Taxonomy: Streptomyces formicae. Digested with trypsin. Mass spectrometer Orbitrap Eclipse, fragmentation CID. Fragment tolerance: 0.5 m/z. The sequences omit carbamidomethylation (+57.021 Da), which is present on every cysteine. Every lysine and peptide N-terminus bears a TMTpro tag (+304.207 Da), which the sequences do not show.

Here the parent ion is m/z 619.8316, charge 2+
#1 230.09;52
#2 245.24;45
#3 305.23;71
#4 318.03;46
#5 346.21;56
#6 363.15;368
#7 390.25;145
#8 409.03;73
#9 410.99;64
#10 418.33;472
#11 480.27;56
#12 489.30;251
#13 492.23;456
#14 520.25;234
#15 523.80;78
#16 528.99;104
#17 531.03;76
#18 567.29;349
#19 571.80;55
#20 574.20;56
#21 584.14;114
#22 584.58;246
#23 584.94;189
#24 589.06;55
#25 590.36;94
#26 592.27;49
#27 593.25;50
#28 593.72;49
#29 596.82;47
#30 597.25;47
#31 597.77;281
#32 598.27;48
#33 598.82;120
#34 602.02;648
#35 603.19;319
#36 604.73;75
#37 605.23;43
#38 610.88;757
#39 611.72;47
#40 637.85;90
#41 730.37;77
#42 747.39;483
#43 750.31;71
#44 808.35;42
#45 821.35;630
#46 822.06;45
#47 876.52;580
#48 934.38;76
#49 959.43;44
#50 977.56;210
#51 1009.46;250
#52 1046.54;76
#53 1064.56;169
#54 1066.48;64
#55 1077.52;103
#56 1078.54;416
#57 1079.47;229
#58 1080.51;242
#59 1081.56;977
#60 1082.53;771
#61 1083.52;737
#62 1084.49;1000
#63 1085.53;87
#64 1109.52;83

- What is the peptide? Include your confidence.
  IAEEETSR
ID confidence: 0.99

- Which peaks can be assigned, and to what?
  y3-NH3+ at 346.21, y3+ at 363.15, a1+ at 390.25, b1+ at 418.33, b2+ at 489.30, y4+ at 492.23, a3+ at 590.36, p-H2O++ at 610.88, b4+ at 747.39, y6+ at 750.31, y7+ at 821.35, b5+ at 876.52, b6-H2O+ at 959.43, b6+ at 977.56, b7-H2O+ at 1046.54, b7+ at 1064.56

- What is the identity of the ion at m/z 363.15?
  The peak at m/z 363.15 is assigned to y3+, which represents the last 3 residues (TSR), charge 1+.

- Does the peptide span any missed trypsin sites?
  Zero.